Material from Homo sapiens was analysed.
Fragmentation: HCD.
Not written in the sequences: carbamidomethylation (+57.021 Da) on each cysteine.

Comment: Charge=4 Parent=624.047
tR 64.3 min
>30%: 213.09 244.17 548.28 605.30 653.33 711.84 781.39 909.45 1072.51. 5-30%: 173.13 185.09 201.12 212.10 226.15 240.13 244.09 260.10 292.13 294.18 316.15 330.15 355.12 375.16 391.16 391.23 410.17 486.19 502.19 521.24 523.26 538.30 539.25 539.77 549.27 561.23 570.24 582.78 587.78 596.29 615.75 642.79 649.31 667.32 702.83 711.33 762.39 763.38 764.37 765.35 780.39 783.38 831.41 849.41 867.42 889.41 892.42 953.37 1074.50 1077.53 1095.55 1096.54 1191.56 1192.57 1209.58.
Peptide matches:
  Q[Deamidated]KGSHQISLDNPDYQQDFFPK (98%)
Mods: deamidation on Q1
Monoisotopic mass: 2492.1608 Da
Matched intensity: 79%
Protein's organism: Homo sapiens
Precursor neutral mass: 2492.159 Da
Stretches of unproven order: Q1-H5, L9-D10, P12-D13, P20-K21
What each peak is:
- 173.13: internal-IS-CO
- 185.09: internal-PD-CO
- 201.12: internal-IS
- 212.10: internal-NP
- 213.09: internal-PD
- 226.15: y2-H2O
- 240.13: b2-H2O
- 244.09: internal-QD
- 244.17: y2
- 292.13: internal-YQ
- 316.15: internal-SLD
- 391.16: internal-QDF
- 391.23: y3
- 410.17: internal-DFF
- 521.24: b5-H2O
- 538.30: y4
- 539.25: b5
- 539.77: b10-NH3^2+
- 548.28: b10^2+
- 596.29: b11-H2O^2+
- 605.30: b11^2+
- 642.79: y10^2+
- 649.31: b6-H2O
- 653.33: y5
- 667.32: b6
- 702.83: b13-NH3^2+
- 711.33: b13^2+
- 711.84: b13^2+ iso1
- 762.39: b7-H2O
- 763.38: b7-NH3
- 764.37: y6-NH3
- 780.39: b7
- 781.39: y6
- 849.41: b8-H2O
- 867.42: b8
- 892.42: y7-NH3
- 909.45: y7
- 1072.51: y8
- 1077.53: b10-H2O
- 1095.55: b10
- 1191.56: b11-H2O
- 1192.57: b11-NH3
- 1209.58: b11